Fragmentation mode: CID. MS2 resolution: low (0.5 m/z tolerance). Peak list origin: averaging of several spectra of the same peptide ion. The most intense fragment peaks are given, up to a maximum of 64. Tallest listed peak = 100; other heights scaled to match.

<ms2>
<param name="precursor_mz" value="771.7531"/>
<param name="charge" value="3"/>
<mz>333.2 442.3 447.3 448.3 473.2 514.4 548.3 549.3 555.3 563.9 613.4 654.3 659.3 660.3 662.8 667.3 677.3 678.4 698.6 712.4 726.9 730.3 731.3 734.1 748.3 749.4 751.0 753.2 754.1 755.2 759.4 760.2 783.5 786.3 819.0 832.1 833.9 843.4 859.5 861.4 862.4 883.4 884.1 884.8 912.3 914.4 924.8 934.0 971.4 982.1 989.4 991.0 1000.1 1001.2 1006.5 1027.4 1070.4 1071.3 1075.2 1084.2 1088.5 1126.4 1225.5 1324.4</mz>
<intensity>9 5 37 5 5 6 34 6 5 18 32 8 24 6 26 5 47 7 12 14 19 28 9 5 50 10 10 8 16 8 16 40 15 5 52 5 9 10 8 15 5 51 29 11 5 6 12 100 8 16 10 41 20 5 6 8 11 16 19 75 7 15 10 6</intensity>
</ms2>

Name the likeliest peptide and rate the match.
- SDAAKVDVQLVVVQLAETNWK | 99%

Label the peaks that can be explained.
y2+ at 333.2; y3+ at 447.3; y3+ isotope at 448.3; b5+ at 473.2; b10++ at 514.4; y4+ at 548.3; y4+ isotope at 549.3; b11++ at 563.9; b12++ at 613.4; y5-H2O+ or a7+ at 659.3; b13++ at 662.8; y5+ at 677.3; y5+ isotope at 678.4; b14++ at 726.9; y6-H2O+ at 730.3; y6+ at 748.3; y6+ isotope at 749.4; b15++ at 783.5; b8+ at 786.3; b16++ at 819.0; y7-H2O+ at 843.4; y7+ at 861.4; b17++ at 883.4; b9+ at 914.4; b18++ at 934.0; y8-H2O+ at 971.4; b19-H2O++ at 982.1; y8+ at 989.4; b19++ at 991.0; b10+ at 1027.4; b20-H2O++ at 1075.2; b20++ at 1084.2; y9+ at 1088.5; b12+ at 1225.5

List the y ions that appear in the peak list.
y2, y3, y4, y5, y6, y7, y8 and y9.

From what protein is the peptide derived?
Vitellogenin-1 (VTG1, P87498), residues 1466 to 1486.

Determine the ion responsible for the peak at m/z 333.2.
That's y2+ at m/z 333.2, in other words the last 2 residues (WK), charge 1+.

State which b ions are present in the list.
b5, b8, b9, b10, b11, b12, b13, b14, b15, b16, b17, b18, b19 and b20.